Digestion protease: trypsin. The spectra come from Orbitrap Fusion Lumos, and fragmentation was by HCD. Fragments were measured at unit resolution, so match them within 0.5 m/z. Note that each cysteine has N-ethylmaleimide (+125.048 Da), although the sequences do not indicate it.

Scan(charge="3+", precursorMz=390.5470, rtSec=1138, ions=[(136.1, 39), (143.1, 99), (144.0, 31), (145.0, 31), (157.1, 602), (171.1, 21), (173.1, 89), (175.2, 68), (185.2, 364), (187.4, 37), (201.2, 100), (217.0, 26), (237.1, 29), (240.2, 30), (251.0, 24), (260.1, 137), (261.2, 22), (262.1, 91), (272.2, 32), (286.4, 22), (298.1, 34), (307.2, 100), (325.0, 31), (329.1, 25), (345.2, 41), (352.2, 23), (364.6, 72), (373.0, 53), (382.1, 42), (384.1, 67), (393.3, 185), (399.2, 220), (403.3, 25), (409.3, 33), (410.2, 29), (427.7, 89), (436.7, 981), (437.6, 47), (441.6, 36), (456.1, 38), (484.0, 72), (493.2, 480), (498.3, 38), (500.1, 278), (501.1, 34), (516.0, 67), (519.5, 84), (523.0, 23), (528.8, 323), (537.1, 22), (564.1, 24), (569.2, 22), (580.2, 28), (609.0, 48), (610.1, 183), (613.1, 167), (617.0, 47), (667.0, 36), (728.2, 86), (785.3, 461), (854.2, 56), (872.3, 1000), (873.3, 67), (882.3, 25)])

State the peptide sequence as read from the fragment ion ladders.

Precursor record: m/z 390.5470 | charge 3+ | neutral mass 1168.619 Da.

We read the y series from the C-terminus, starting from water plus a proton (19.018):
y1 175.2: +156.2 = R
y2 262.1: +86.9 = S
y3 399.2: +137.1 = H
y4 500.1: +100.9 = T
y5 613.1: +113.0 = L/I
y6 728.2: +115.1 = D
y7 785.3: +57.1 = G
y8 872.3: +87.0 = S
MH+ exceeds the last y ion by 297.3, corresponding to residues left unassigned

b ions, from the N-terminus, starting at a proton (1.007):
b2 185.2: +184.2 = a gap (could be A + L/I, or P + S, in either order)
b3 298.1: +112.9 = L/I

The steps fix <gap 184.2>LSGDLTHSR, where a mass stands for residues that they leave open. I and L are not distinguished.

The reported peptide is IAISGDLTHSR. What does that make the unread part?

184.2 = IA (calculated 184.121)
Whole peptide: calculated 1168.620 Da, measured 1168.619.

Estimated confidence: 99%
Explained peaks: y1 at 175.2, y2 at 262.1, y3 at 399.2, y4 at 500.1, y5 at 613.1, y5++ at 307.2, y6 at 728.2, y6++ at 364.6, y7 at 785.3, y7++ at 393.3, y8 at 872.3, y8++ at 436.7, y9++ at 493.2, y10++ at 528.8, b2 at 185.2, b3 at 298.1, b10++ at 498.3, y8-H2O++ at 427.7, a2 or y1-H2O at 157.1, y4 isotope at 501.1, y8 isotope at 873.3